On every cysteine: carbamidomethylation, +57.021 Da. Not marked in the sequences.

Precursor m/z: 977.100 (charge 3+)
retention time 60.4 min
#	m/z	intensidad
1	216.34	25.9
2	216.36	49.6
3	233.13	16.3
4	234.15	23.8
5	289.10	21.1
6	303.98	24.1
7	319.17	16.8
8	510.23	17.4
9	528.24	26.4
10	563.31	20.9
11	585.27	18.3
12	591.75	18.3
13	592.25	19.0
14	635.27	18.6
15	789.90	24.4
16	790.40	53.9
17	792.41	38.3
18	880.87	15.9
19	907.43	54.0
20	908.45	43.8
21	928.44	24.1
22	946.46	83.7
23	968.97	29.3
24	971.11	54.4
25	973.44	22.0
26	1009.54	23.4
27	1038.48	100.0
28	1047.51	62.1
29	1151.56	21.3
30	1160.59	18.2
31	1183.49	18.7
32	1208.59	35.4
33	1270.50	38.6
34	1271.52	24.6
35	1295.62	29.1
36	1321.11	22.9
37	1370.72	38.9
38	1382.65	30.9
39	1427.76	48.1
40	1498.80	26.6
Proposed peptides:
1. QCTETSGIHADSPYSSGIMDTQSLESK (0.90)
PTMs: only the fixed ones
Monoisotopic mass: 2928.2753 Da
Backbone bonds with an ion: 10 of 26
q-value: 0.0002
Protein match: Supervillin (SVIL, O46385)
Residues: 75-101
Precursor neutral mass: 2928.278 Da
Residues the ladder does not order: Q1-C2, T3-Y14, T21-Q22, S23-E25, S26-K27
Labelled peaks:
| m/z | ion |
|---|---|
| 234.15 | y2+ |
| 563.31 | y5+ |
| 792.41 | y7+ |
| 907.43 | y8+ |
| 1038.48 | y9+ |
| 1151.56 | y10+ |
| 1208.59 | y11+ |
| 1295.62 | y12+ |
| 1382.65 | y13+ |
| 1321.11 | y25++ |
| 289.10 | b2+ |
| 591.75 | b11-H2O++ |
| 1270.50 | b12-NH3+ |
| 635.27 | b12-H2O++ |
| 880.87 | b17-H2O++ |
| 971.11 | precursor-H2O+++ |
| 592.25 | b11-H2O++ M+1 |
Further peaks fit a co-eluting peptide: SPSGGAAGPLLTPSQSLDGSR, 2+, precursor 978.00. Ions: y3+ 319.17, b7+ 528.24, b8+ 585.27, y9+ 946.46, b12+ 1009.54, y10+ 1047.51, y11+ 1160.59, y13+ 1370.72, y14+ 1427.76, y15+ 1498.80

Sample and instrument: organism=Bos taurus. Recorded for this sample: material: testes parenchyma. Cleavage enzyme: trypsin. Acquisition: HCD on Q Exactive.